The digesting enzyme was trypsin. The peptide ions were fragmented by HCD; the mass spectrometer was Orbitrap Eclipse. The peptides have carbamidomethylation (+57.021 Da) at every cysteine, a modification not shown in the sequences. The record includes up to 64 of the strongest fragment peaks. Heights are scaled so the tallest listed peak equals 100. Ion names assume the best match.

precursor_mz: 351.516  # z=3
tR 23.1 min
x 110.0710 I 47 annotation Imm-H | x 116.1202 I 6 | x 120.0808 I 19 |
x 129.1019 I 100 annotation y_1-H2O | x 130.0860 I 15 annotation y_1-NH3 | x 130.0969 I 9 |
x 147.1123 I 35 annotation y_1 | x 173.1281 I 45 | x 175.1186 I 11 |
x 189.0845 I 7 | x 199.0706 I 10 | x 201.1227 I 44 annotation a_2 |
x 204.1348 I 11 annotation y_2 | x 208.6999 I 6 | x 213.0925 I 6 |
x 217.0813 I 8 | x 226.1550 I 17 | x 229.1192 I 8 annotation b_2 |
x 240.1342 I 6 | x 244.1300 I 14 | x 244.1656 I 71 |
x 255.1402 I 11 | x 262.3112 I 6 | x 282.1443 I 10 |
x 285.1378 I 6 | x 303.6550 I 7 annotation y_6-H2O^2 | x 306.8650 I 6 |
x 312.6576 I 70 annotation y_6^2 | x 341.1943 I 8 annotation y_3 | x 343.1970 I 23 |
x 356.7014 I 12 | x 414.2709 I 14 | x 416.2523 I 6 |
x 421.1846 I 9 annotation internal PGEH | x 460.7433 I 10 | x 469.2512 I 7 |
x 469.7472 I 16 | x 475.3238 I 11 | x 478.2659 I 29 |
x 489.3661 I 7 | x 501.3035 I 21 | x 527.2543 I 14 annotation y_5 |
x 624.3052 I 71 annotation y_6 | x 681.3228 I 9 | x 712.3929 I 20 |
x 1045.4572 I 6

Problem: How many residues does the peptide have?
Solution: Residue count: 10.

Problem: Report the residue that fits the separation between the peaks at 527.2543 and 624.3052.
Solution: Observed difference: 97.0509. Matching residue: proline (P). Residue mass: 97.0528.

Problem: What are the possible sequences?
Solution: {"VESLPGEHGK": 0.99}
Apparently also in the isolation window: VKDPNSGLPK (3+, m/z 352.20): y_2 244.17, b_3 343.20, y_4 414.27, y_5 501.30, y_7 712.39